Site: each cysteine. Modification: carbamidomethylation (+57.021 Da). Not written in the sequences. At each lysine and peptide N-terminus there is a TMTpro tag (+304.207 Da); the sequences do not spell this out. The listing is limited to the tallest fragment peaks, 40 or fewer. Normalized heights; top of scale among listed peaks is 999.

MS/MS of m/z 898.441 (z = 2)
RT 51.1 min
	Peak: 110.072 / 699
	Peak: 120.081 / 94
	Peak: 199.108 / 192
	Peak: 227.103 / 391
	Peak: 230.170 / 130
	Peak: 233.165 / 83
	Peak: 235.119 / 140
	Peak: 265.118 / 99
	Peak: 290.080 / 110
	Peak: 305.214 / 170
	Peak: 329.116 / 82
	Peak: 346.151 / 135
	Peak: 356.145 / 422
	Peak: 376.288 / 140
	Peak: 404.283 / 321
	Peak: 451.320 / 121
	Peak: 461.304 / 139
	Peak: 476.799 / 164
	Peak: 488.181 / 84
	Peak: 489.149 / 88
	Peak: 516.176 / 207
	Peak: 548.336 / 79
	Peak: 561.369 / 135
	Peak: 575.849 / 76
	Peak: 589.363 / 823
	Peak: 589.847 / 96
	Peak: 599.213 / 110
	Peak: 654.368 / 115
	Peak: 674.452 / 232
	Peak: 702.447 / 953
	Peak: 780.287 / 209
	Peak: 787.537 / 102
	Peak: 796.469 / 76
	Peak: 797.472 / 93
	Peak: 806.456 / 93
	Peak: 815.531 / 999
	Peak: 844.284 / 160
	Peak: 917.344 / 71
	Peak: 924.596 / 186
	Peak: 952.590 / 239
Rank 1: VGQILHPEECM[Oxidation]Y
Probability: 0.99
Mods: oxidation on M11
Chemical formula: C72[13C]7H123N17[15N]2O24S2
Calculated mass: 1794.8605 Da
Explained intensity: 87%
Backbone bonds with an ion: 9 of 11
Protein: Porphobilinogen deaminase (HMBS, P08397)
Residues: 202-213
Neutral mass: 1794.867 Da
Order not shown by the fragments: P7-E8, M11-Y12
Peak labels: 110.072: imm(H); 199.108: PE-CO internal; 227.103: PE internal; 235.119: HP internal; 265.118: y2-CH4SO; 290.080: EC internal; 305.214: tag ion; 329.116: y2; 356.145: PEE internal; 376.288: a1; 404.283: b1; 461.304: b2; 476.799: b6++; 489.149: y3; 516.176: PEEC internal; 561.369: a3; 589.363: b3; 589.847: b8++; 654.368: b9++; 674.452: a4; 702.447: b4; 780.287: y6-CH4SO; 787.537: a5; 815.531: b5; 844.284: y6; 917.344: y7-CH4SO; 924.596: a6; 952.590: b6

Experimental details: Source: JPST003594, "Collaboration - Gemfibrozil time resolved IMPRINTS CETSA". Sampled organism(s): Homo sapiens. The sample: strain: PC3; fraction: 7. The proteins had been digested by trypsin. Precursors were fragmented using HCD; instrument: Q Exactive.